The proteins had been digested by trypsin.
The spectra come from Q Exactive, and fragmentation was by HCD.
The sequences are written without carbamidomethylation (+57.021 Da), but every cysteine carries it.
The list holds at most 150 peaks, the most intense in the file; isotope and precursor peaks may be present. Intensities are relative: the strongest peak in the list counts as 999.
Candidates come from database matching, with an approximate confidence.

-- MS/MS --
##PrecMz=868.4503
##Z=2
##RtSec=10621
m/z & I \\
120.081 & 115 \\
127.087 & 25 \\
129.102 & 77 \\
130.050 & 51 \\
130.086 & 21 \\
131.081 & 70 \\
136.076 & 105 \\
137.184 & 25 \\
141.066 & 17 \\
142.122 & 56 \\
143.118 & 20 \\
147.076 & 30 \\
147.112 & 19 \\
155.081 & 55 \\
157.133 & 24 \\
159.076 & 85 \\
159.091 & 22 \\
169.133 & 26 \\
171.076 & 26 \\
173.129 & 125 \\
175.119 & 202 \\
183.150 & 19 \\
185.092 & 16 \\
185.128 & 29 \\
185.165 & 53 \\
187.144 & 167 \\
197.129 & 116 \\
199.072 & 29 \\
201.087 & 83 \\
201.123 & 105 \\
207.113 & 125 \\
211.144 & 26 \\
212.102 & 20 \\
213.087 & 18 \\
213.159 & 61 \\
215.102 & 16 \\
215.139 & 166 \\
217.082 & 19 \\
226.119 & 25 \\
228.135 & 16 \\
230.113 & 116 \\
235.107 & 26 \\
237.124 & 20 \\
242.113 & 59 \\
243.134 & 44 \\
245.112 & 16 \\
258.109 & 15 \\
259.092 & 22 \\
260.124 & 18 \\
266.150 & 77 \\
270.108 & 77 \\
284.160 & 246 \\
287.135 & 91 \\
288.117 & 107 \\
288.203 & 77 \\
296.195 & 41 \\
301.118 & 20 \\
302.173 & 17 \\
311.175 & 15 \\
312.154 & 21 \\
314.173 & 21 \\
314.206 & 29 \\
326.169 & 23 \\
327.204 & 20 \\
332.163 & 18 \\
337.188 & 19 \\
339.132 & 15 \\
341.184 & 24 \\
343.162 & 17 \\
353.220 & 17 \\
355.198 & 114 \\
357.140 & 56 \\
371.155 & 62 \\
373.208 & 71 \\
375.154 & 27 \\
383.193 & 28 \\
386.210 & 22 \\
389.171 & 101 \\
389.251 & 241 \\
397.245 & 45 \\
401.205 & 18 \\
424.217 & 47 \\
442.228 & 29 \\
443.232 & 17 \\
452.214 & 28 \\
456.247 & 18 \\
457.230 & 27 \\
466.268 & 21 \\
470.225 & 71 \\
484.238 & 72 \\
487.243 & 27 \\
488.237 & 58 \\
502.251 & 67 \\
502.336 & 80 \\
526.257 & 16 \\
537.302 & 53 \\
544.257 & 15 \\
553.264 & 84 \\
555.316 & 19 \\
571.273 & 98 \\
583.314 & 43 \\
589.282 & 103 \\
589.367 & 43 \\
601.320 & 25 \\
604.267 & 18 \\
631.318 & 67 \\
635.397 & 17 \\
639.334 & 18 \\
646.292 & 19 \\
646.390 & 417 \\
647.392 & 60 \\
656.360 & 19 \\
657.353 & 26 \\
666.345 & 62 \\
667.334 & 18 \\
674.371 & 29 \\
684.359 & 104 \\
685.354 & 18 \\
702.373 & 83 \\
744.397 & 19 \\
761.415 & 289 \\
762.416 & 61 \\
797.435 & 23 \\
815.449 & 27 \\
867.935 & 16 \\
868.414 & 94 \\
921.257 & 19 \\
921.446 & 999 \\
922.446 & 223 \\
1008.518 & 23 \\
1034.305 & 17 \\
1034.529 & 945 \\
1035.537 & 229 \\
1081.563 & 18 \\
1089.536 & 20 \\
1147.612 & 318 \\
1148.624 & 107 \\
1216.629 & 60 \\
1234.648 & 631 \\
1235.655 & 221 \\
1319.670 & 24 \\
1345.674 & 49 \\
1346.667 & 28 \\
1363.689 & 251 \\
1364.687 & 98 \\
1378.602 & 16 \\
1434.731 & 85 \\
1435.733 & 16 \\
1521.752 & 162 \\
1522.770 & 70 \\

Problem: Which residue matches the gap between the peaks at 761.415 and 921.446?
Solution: A difference of 160.031 is observed; it matches cysteine (C) with carbamidomethylation, residue mass 160.031.

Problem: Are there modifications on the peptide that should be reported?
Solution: No.

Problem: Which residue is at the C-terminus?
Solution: Arginine, R.

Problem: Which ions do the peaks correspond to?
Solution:
131.081,internal SA-CO
141.066,internal SA-H2O
159.076,internal SA
173.129,internal SL-CO
175.119,y1
187.144,a2
197.129,b2-H2O
199.072,internal ES-H2O
201.087,internal AE
201.123,internal SL
215.139,b2
217.082,internal ES
242.113,internal TSA-H2O
260.124,internal TSA
270.108,internal SAE-H2O
284.160,b3-H2O
288.117,internal SAE
288.203,y2
296.195,internal SLL-H2O
302.173,b3
314.206,internal SLL
355.198,b4-H2O
373.208,b4
375.154,internal SAES
389.251,y3
401.205,internal AESL
484.238,b5-H2O
502.251,b5
502.336,y4
571.273,b6-H2O
589.282,b6
589.367,y5
646.390,y6
647.392,y6 iso1
674.371,a7
684.359,b7-H2O
702.373,b7
744.397,y7-NH3
761.415,y7
762.416,y7 iso1
797.435,b8-H2O
815.449,b8
921.446,y8
922.446,y8 iso1
1034.529,y9
1035.537,y9 iso1
1147.612,y10
1148.624,y10 iso1
1216.629,y11-H2O
1234.648,y11
1235.655,y11 iso1
1345.674,y12-H2O
1346.667,y12-H2O iso1
1363.689,y12
1364.687,y12 iso1
1434.731,y13
1435.733,y13 iso1
1521.752,y14

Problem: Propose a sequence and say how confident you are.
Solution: LTSAESLLCDGSITLR
Confidence: 99%

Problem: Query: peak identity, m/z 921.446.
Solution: The identity of the m/z 921.446 peak is y8: the last 8 residues (CDGSITLR), charge 1+.